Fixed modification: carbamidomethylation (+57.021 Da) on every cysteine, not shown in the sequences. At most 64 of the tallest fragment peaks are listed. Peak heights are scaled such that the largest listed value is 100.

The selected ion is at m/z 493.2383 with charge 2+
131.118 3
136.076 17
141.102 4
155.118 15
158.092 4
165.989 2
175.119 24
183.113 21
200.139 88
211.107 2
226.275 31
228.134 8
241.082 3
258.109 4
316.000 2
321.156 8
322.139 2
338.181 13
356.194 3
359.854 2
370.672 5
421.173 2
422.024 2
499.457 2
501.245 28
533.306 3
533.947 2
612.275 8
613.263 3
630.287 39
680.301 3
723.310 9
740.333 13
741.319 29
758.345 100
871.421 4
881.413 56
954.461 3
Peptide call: NLQEYYR (prob. 0.99)
PTMs: none; Precursor mass error: -4.5 ppm; Backbone bonds with an ion: 5 of 6; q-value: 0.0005; Protein's organism: Chlamydomonas reinhardtii; Precursor neutral mass: 984.462 Da; Residues the ladder does not order: N1-L2
Interpreted peaks: y5 (758.345), a2 (200.139), y4 (630.287), y5-NH3 (741.319), y3 (501.245), y1 (175.119), imm Y (136.076), y5-H2O (740.333), y2 (338.181), b2 (228.134), y4-H2O (612.275), y2-NH3 (321.156), y5-H2O++ (370.672), int QE (258.109), y1-NH3 (158.092), b3 (356.194), y4-NH3 (613.263), int QEY (421.173), b2-NH3 (211.107)

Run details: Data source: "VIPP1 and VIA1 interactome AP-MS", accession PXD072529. Species listed for the study: Synechocystis sp. PCC 6803 and Chlamydomonas reinhardtii. Recorded for this sample: extract: co-immunoprecipitation eluate, in-gel trypsin digest. Cleavage enzyme: trypsin. The data were collected using HCD fragmentation.